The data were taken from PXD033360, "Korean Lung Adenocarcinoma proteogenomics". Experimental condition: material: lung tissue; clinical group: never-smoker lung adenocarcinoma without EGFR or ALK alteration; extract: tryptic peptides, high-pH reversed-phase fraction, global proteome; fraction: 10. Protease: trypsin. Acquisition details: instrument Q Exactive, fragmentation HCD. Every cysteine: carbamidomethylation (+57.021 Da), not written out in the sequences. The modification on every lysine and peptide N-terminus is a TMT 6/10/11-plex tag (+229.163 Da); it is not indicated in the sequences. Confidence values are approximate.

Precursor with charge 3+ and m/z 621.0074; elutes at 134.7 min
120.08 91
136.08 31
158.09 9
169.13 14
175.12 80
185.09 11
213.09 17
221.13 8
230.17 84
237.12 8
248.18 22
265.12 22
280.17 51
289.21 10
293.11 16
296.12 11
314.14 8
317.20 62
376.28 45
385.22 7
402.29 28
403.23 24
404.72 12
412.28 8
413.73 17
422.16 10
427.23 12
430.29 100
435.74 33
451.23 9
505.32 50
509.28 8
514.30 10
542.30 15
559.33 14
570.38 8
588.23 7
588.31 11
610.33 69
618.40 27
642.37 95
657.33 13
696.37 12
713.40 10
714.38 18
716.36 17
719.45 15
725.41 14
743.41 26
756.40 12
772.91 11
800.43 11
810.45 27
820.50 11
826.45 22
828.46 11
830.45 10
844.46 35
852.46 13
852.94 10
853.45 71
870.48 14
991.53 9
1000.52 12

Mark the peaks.
175.12	y1
403.23	y3
559.33	y4
280.17	y4²⁺
870.48	y7
435.74	y7²⁺
509.28	y8²⁺
610.33	y10²⁺
716.36	y12²⁺
772.91	y13²⁺
317.20	b1
430.29	b2
642.37	b4
743.41	b5
844.46	b6
991.53	b7
158.09	y1-NH3
385.22	y3-H2O
542.30	y4-NH3
657.33	y5-NH3
756.40	y6-NH3
852.46	y7-H2O
853.45	y7-NH3
427.23	y7-NH3²⁺
1000.52	y8-NH3
412.28	b2-H2O
725.41	b5-H2O
826.45	b6-H2O
289.21	a1
402.29	a2
185.09	internal PD-CO
213.09	internal PD
296.12	internal PDT-H2O
314.14	internal PDT
696.37	internal PVDRVE
120.08	immonium F
230.17	whole tag

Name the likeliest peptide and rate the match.
1. SLPDTTFPVDRVER [99%]